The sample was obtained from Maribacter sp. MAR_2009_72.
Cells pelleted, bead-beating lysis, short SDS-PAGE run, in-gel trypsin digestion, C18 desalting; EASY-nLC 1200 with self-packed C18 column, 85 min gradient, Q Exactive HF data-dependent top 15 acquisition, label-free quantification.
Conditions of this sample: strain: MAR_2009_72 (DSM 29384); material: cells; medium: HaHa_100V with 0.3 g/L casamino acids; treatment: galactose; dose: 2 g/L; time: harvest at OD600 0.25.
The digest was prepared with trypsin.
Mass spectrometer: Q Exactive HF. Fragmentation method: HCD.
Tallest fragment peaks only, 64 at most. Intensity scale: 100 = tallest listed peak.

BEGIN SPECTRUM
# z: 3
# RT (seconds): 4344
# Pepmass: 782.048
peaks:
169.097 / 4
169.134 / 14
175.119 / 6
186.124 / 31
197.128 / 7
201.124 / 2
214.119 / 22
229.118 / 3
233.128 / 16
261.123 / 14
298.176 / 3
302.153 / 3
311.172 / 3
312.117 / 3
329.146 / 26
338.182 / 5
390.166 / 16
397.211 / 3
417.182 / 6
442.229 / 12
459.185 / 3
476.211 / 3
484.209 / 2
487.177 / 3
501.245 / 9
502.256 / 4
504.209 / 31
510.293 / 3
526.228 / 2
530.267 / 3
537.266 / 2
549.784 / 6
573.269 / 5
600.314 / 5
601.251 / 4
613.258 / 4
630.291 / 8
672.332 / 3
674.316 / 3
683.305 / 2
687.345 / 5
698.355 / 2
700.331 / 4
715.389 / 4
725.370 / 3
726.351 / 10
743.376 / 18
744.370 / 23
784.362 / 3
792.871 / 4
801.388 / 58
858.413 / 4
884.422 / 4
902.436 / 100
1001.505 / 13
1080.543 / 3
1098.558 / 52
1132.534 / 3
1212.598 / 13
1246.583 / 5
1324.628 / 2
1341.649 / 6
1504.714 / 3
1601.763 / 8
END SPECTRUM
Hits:
  NVDLMGLPYENPVTGGSVYYR (prob. 99%)
Molecular formula: C105H158N26O33S
Theoretical neutral mass: 2343.1205 Da
Backbone bonds with an ion: 19 of 20
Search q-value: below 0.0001
Neutral mass: 2343.122 Da
Residues the ladder does not order: N1-V2
Fragment assignments: 175.119 y1 +R, 338.182 y2 +Y, 501.245 y3 +Y, 600.314 y4 +V, 687.345 y5 +S, 744.370 y6 +G, 801.388 y7 +G, 902.436 y8 +T, 1001.505 y9 +V, 1098.558 y10 +P, 549.784 y10^2, 1212.598 y11 +N, 1341.649 y12 +E, 1504.714 y13 +Y, 1601.763 y14 +P, 214.119 b2 +NV, 329.146 b3 +D, 442.229 b4 +L, 573.269 b5 +M, 630.291 b6 +G, 743.376 b7 +L, 1132.534 b10 +PYE, 1246.583 b11 +N, 784.362 y7-17, 884.422 y8-18, 1080.543 y10-18, 1324.628 y12-17, 792.871 y14-17^2, 312.117 b3-17, 725.370 b7-18, 726.351 b7-17, 186.124 a2, 169.134 PV-28 internal, 197.128 PV internal, 201.124 VT internal, 229.118 DL internal, 233.128 PY-28 internal, 261.123 PY internal, 298.176 PVT internal, 302.153 LMG internal, 311.172 NPV internal, 390.166 PYE internal, 417.182 DLMG internal, 504.209 PYEN internal, 700.331 PYENPV internal